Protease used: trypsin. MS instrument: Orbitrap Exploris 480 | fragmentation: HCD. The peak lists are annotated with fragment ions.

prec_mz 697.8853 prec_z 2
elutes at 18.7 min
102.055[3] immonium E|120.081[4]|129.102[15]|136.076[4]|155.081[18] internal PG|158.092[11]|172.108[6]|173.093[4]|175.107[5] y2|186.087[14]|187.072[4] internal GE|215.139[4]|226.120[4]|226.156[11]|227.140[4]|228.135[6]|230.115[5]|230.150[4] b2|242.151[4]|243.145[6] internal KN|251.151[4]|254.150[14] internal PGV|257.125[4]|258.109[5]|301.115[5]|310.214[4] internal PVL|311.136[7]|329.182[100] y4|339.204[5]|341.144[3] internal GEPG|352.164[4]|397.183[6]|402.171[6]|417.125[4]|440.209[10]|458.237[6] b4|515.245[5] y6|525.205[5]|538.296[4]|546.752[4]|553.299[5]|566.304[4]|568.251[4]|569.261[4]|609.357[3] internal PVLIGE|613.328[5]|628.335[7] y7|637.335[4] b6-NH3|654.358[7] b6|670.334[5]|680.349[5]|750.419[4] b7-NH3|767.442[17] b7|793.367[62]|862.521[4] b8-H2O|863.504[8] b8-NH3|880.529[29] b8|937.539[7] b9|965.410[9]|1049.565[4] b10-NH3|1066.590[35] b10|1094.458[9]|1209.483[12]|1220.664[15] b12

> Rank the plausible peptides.
TKNNPVLIGEPGVG
Match probability: 98%
Also possible: nothing close

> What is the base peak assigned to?
The signal at m/z 329.182 corresponds to y4, namely the last 4 residues (PGVG), charge 1+.

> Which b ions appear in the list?
b2, b4, b6, b7, b8, b9, b10 and b12.

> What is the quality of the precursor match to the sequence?
Theoretical m/z = 697.8855, thus error = -0.3 ppm.

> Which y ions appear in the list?
y2, y4, y6 and y7.